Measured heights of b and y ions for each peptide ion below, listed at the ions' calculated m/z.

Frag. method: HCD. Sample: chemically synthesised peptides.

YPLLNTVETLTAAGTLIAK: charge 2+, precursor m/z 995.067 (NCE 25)
147.113 [9] y1
218.150 [28] y2
261.123 [32] b2
331.234 [25] y3
374.207 [55] b3
444.318 [12] y4
487.292 [52] b4
545.366 [6] y5
601.334 [35] b5
602.387 [28] y6
673.424 [30] y7
702.382 [23] b6
744.461 [28] y8
801.451 [26] b7
845.509 [48] y9
865.009 [2] y17 2+
913.535 [35] y18 2+
930.493 [24] b8
958.593 [31] y10
1031.541 [8] b9
1059.641 [50] y11
1144.625 [14] b10
1188.683 [100] y12
1245.672 [6] b11
1287.752 [51] y13
1316.710 [5] b12
1387.747 [6] b13
1388.800 [45] y14
1444.768 [4] b14
1502.842 [84] y15
1545.816 [3] b15
1615.927 [35] y16
1658.900 [2] b16
1729.011 [12] y17
1771.984 [3] b17

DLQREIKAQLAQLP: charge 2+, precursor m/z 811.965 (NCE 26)
116.071 [4] y1
229.118 [2] b2
229.155 [3] y2
357.213 [2] y3
513.278 [1] b4
541.801 [2] b9 2+
598.343 [5] b10 2+
633.862 [6] b11 2+
697.891 [30] b12 2+
740.430 [24] y7
754.433 [100] b13 2+
755.405 [23] b6
883.500 [5] b7
954.537 [3] b8
1082.595 [6] b9
1266.716 [3] b11

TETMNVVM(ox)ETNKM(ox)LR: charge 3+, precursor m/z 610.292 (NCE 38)
175.119 [62] y1
231.098 [100] b2
332.145 [8] b3
527.755 [12] y8 2+
563.333 [11] y4
577.289 [20] y9 2+
677.376 [21] y5
778.424 [28] y6
907.467 [13] y7
1054.502 [9] y8
1153.570 [10] y9

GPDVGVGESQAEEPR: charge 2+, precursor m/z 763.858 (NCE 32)
155.081 [10] b2
175.119 [4] y1
270.108 [77] b3
272.172 [38] y2
369.177 [17] b4
401.214 [9] y3
426.198 [10] b5
525.267 [9] b6
530.257 [6] y4
551.262 [1] y10 2+
579.773 [1] y11 2+
582.288 [2] b7
601.294 [10] y5
629.307 [2] y12 2+
711.331 [3] b8
729.353 [6] y6
735.347 [2] y14 2+
816.385 [25] y7
945.427 [13] y8
1002.449 [100] y9
1101.517 [24] y10
1158.539 [88] y11
1257.607 [9] y12
1372.634 [7] y13

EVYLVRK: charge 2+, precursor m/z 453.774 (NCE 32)
147.113 [16] y1
229.118 [17] b2
258.187 [4] y4 2+
303.214 [12] y2
339.719 [29] y5 2+
389.253 [5] y6 2+
392.182 [3] b3
402.282 [43] y3
515.366 [50] y4
678.430 [100] y5

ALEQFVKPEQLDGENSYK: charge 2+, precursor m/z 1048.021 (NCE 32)
147.113 [11] y1
185.128 [28] b2
310.176 [19] y2
314.171 [21] b3
397.208 [16] y3
442.230 [32] b4
511.251 [20] y4
589.298 [46] b5
640.294 [9] y5
688.366 [22] b6
697.315 [48] y6
704.341 [9] y12 2+
753.875 [2] y13 2+
792.899 [1] b14 2+
812.342 [14] y7
816.461 [2] b7
827.410 [4] y14 2+
891.439 [5] y15 2+
893.436 [1] b16 2+
913.514 [2] b8
925.426 [10] y8
955.960 [7] y16 2+
1012.502 [3] y17 2+
1042.557 [2] b9
1053.485 [8] y9
1170.615 [2] b10
1182.527 [5] y10
1279.580 [100] y11
1283.699 [2] b11
1398.726 [7] b12
1407.675 [35] y12
1455.748 [1] b13
1506.743 [13] y13
1584.790 [3] b14
1653.812 [6] y14
1698.833 [1] b15
1781.870 [1] y15
1785.865 [1] b16

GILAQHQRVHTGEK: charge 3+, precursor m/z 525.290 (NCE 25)
147.113 [3] y1
171.113 [16] b2
276.155 [1] y2
284.197 [8] b3
286.145 [1] y5 2+
333.177 [1] y3
355.234 [2] b4
413.730 [2] y7 2+
434.225 [1] y4
452.759 [1] b8 2+
477.759 [5] y8 2+
483.293 [1] b5
502.293 [1] b9 2+
546.289 [10] y9 2+
570.823 [2] b10 2+
571.283 [1] y5
610.318 [15] y10 2+
620.352 [2] b6
621.347 [1] b11 2+
645.837 [55] y11 2+
649.857 [1] b12 2+
670.352 [1] y6
702.379 [100] y12 2+
714.379 [9] b13 2+
748.410 [1] b7
954.512 [1] y8

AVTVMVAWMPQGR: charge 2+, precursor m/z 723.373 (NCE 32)
171.113 [24] b2
175.119 [8] y1
232.140 [6] y2
272.160 [36] b3
360.199 [2] y3
371.229 [21] b4
457.252 [90] y4
502.269 [16] b5
588.292 [54] y5
601.338 [5] b6
672.375 [3] b7
774.372 [80] y6
845.409 [100] y7
858.454 [1] b8
944.477 [61] y8
989.495 [1] b9
1075.518 [53] y9
1174.586 [10] y10
1275.634 [9] y11

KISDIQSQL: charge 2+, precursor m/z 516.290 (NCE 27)
132.102 [46] y1
242.186 [11] b2
260.160 [20] y2
279.168 [3] b5 2+
329.218 [10] b3
343.198 [46] b6 2+
347.193 [30] y3
386.714 [28] b7 2+
444.245 [19] b4
450.743 [9] b8 2+
475.251 [14] y4
557.329 [72] b5
588.335 [2] y5
685.388 [100] b6
772.420 [35] b7
900.479 [48] b8
903.478 [1] y8